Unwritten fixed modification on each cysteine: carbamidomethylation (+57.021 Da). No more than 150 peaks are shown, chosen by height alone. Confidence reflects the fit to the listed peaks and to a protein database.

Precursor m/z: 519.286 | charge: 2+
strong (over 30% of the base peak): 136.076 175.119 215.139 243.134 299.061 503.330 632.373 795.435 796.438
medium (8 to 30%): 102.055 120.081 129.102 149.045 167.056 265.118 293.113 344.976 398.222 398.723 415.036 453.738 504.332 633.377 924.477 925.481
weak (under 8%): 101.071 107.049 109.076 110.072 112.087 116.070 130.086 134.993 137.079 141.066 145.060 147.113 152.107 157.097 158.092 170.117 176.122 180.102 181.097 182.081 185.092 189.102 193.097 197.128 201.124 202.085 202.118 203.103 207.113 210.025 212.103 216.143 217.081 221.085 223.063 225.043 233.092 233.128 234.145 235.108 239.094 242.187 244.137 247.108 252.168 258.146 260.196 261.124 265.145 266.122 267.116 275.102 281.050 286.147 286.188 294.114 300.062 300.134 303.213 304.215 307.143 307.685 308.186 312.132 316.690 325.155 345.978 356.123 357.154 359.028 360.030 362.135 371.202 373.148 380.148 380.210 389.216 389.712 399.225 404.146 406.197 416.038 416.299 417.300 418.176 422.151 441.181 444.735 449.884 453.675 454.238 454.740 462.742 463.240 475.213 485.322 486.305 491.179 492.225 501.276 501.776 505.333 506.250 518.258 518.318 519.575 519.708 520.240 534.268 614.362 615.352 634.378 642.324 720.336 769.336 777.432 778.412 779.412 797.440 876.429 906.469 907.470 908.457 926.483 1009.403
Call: IEYESRIK [very likely]; alternatively IEYESIRK [long shot]
Modifications: none
Elemental formula: C46H76N12O15
Calculated monoisotopic mass: 1036.5553 Da
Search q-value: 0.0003
Source protein: Rho GTPase-activating protein 24 (Arhgap24, Q8C4V1)
Location: 659-666
Taxon: Mus musculus
Measured neutral mass: 1036.557 Da
Residues whose order the peaks leave open: none
Peak identities (top candidate): 147.113 y1; 260.196 y2; 416.299 y3; 503.330 y4; 252.168 y4^2; 632.373 y5; 316.690 y5^2; 795.435 y6; 398.222 y6^2; 924.477 y7; 462.742 y7^2; 243.134 b2; 406.197 b3; 129.102 y1-H2O; 130.086 y1-NH3; 242.187 y2-H2O; 485.322 y4-H2O; 486.305 y4-NH3; 614.362 y5-H2O; 307.685 y5-H2O^2; 777.432 y6-H2O; 778.412 y6-NH3; 389.216 y6-H2O^2; 389.712 y6-NH3^2; 906.469 y7-H2O; 453.738 y7-H2O^2; 215.139 a2; 217.081 int ES; 265.118 int EY-CO; 275.102 int EY-H2O; 293.113 int EY; 362.135 int YES-H2O; 380.148 int YES; 102.055 imm(E); 112.087 imm(R-NH3); 136.076 imm(Y); 137.079 imm(Y) iso1; 216.143 a2 iso1; 244.137 b2 iso1; 266.122 int EY-CO iso1; 294.114 int EY iso1; 308.186 y5-H2O^2 iso1; 398.723 y6^2 iso1; 399.225 y6^2 iso2; 417.300 y3 iso1; 454.238 y7-H2O^2 iso1; 454.740 y7-H2O^2 iso2; 463.240 y7^2 iso1; 504.332 y4 iso1; 505.333 y4 iso2; 633.377 y5 iso1; 634.378 y5 iso2; 779.412 y6-NH3 iso1; 796.438 y6 iso1; 797.440 y6 iso2; 907.470 y7-H2O iso1; 925.481 y7 iso1; 926.483 y7 iso2

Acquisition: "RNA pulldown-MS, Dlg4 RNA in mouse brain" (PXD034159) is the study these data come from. The sample originates from Mus musculus. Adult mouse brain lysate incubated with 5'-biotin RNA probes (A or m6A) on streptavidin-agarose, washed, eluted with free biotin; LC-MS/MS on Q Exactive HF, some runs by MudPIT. Digestion: trypsin. The instrument used was Q Exactive HF.